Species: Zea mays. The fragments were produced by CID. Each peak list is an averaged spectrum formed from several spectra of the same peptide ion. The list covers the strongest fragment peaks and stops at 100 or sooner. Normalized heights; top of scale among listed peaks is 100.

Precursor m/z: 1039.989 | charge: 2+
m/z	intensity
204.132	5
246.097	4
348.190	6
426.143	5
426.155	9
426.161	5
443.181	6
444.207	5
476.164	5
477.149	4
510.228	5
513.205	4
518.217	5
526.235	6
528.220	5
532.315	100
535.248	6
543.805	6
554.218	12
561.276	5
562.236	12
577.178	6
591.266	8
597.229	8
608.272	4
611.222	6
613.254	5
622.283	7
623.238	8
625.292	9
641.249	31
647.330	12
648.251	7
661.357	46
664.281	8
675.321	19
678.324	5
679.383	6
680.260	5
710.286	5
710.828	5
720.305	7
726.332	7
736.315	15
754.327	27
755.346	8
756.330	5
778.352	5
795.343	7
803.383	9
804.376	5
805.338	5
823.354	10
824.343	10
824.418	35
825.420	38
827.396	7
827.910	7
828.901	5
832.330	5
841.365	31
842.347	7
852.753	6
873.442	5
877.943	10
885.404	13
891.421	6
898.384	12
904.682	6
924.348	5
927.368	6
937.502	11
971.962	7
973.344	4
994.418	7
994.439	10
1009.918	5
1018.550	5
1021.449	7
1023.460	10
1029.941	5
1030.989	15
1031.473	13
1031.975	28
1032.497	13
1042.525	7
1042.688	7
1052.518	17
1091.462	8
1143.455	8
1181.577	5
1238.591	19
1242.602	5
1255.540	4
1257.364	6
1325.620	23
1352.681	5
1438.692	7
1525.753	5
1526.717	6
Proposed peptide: FYDQSLSGEDIYEPFLR, probability 99%
Mods: none
Stretches of unproven order: F1-D3, P14-R17
Ion assignments:
426.161 → b3
444.207 → internal-DQSL
532.315 → y4
554.218 → b4
613.254 → a5
623.238 → b5-18
641.249 → b5
661.357 → y5
726.332 → a6
736.315 → b6-18
754.327 → b6
823.354 → b7-18
824.343 → b7-17
824.418 → y6
827.396 → y14^2
827.910 → y14^2+i
841.365 → b7
898.384 → b8
937.502 → y7
1031.473 → precursor-17^2
1031.975 → precursor-17^2+i
1052.518 → y8
1181.577 → y9
1238.591 → y10
1255.540 → b11
1325.620 → y11
1438.692 → y12
1525.753 → y13